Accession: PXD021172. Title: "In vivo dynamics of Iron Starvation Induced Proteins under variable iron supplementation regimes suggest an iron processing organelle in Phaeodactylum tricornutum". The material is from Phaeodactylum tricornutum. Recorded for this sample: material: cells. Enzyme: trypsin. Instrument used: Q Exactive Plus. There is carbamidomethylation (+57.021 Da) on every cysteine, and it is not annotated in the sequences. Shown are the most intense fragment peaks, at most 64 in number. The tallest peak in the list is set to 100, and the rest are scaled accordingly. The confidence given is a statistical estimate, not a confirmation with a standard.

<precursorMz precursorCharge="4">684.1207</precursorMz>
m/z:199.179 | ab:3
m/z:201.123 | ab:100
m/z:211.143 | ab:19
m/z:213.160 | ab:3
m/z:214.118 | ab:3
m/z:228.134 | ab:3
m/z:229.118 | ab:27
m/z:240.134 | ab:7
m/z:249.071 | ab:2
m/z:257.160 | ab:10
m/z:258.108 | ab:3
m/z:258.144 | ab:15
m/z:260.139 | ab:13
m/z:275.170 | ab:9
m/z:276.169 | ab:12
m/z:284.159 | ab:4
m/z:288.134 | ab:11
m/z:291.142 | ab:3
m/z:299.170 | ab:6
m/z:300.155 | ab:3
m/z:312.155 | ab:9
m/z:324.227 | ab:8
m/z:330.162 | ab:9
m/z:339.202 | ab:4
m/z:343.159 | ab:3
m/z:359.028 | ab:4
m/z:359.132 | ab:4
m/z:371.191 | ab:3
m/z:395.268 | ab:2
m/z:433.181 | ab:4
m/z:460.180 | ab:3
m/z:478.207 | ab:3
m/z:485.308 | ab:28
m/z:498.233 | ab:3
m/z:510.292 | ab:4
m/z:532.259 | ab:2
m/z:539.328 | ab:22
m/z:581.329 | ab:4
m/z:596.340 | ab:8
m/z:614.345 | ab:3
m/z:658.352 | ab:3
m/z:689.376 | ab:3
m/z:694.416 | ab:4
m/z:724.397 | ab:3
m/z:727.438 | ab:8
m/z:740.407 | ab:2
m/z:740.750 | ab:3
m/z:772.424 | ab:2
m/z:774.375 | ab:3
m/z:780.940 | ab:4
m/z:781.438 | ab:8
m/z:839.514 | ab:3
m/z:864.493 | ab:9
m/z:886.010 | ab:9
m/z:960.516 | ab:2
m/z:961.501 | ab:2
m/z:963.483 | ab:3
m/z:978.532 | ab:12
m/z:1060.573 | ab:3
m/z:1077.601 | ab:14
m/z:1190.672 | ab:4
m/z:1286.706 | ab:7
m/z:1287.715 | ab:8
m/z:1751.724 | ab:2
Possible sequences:
1) DLTWGDFKPILADAIVNHLEPIQK (prob. 99%)
Modifications: none
Chemical formula: C127H197N31O36
Calculated mass: 2732.4538 Da
Intensity explained: 78%
Bonds covered: 13 of 23
Source protein: tryptophan--tRNA ligase (PTTT1_LOCUS19520, A0A8J9X460)
Location: 291-314
Protein's organism: Phaeodactylum tricornutum
Observed mass: 2732.454 Da
Ion assignments: a2 201.123, y4 485.308, b2 229.118, PI internal 211.143, y2-NH3 258.144, y9 1077.601, TW-CO internal 260.139, FK internal 276.169, y8 978.532, TW internal 288.134, y2-H2O 257.160, y7 864.493, b3 330.162, y2 275.170, b3-H2O 312.155, y16++ 886.010, y5-H2O 596.340, PIL internal 324.227, y14++ iso1 781.438, y6 727.438, PIQ internal 339.202, PILAD internal 510.292, y14++ 780.940, WGD internal 359.132, y10 1190.672, PILADA internal 581.329, b4-H2O 498.233, LAD internal 300.155, LADA internal 371.191, IV internal 213.160, y13++ 724.397, TWGD internal 460.180, ADA internal 258.108, y5 614.345, VN internal 214.118, y8-NH3 961.501, y8-H2O 960.516, y14-NH3++ 772.424